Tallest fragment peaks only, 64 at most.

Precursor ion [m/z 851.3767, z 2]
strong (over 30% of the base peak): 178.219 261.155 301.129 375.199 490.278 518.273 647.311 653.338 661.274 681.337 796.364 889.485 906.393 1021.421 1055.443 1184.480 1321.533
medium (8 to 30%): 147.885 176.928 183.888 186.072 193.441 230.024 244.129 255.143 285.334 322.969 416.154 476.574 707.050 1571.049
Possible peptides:
- N[Ammonia-loss]GLIHYDSGDNSANNK - less likely, 35%
Explained peaks: 1184.480 y11, 518.273 b5, 661.274 y12(2+), 490.278 a5, 906.393 y9, 1021.421 y10, 681.337 b6, 261.155 y2, 1055.443 b10, 301.129 int(HY), 796.364 b7, 1321.533 y12, 375.199 y3, 647.311 y6, 653.338 a6, 244.129 y2-NH3, 416.154 int(HYD)

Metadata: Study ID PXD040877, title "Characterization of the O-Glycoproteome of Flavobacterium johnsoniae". Source species: Flavobacterium johnsoniae UW101. Sample conditions: strain: UW101; extract: SDS-PAGE gel bands, trypsin digest. Digest: trypsin. The measurements were made on Orbitrap Fusion Lumos.